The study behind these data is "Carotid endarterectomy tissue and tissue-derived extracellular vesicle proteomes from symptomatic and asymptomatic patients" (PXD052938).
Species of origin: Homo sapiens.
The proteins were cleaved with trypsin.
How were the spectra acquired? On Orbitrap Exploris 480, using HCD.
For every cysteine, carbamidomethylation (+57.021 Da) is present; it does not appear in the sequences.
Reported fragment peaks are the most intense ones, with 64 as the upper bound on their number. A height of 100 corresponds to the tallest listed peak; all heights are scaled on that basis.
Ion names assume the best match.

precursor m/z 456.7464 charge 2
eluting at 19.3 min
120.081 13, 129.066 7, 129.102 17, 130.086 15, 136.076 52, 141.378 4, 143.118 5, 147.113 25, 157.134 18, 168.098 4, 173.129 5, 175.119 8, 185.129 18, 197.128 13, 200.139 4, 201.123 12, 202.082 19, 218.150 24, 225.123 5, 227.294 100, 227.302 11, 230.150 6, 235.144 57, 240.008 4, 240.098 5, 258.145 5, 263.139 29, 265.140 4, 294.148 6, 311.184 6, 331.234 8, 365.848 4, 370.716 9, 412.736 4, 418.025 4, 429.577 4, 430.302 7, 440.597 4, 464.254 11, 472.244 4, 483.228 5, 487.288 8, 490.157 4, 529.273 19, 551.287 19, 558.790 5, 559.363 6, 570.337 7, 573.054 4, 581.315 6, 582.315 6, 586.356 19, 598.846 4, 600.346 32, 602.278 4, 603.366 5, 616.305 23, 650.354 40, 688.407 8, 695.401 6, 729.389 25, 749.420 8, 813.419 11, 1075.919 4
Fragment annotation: {"147.113": "y1", "294.148": "y2", "464.254": "y4", "551.287": "y5", "650.354": "y6", "813.419": "y7", "263.139": "b2", "129.102": "y1-H2O", "130.086": "y1-NH3", "230.150": "y2-CH4SO", "487.288": "y5-CH4SO", "586.356": "y6-CH4SO", "749.420": "y7-CH4SO", "235.144": "a2", "258.145": "internal SGL", "136.076": "immonium Y"}
Hits:
1. VYVSGLM(ox)K (0.99)
Mods: oxidation on M7
Chemical formula: C41H69N9O12S
Calculated monoisotopic mass: 911.4786 Da
Error: -0.4 ppm
Bond coverage: 6 of 7
From protein: Adipocyte plasma membrane-associated protein (APMAP, Q9HDC9)
Observed mass: 911.478 Da
Order taken from the database: G5-L6